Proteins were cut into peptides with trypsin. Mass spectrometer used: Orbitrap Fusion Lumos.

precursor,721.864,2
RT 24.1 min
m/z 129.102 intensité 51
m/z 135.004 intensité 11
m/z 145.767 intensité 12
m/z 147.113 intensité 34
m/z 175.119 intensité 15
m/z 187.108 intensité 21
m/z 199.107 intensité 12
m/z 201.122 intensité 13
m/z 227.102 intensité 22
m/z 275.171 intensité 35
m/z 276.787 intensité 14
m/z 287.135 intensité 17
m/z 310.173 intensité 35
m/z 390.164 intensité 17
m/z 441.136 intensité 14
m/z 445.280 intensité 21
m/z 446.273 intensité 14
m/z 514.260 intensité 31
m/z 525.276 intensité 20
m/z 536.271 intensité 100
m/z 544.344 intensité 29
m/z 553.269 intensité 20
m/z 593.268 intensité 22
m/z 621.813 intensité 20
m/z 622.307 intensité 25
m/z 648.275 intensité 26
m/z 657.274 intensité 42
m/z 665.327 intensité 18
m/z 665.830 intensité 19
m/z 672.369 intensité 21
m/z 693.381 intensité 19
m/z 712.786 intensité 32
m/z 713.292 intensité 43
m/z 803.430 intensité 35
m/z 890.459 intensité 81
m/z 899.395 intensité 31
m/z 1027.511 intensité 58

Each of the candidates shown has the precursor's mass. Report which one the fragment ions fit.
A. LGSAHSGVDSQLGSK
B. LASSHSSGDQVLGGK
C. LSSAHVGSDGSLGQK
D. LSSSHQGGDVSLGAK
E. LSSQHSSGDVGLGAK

The answer is LSSQHSSGDVGLGAK, option E. The counts of b and y ions that match are 4 for A, 2 for B, 6 for C, 6 for D and 13 for E.

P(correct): 0.99
Peak labels:
129.102: y(1)-H2O
147.113: y(1)
201.122: b(2)
275.171: y(3)
445.280: y(5)
514.260: y(11) 2+
525.276: a(5)
544.344: y(6)
553.269: b(5)
621.813: y(13) 2+
665.327: y(14) 2+
665.830: y(14) 2+ 13C
803.430: y(9)
890.459: y(10)
899.395: b(9)
1027.511: y(11)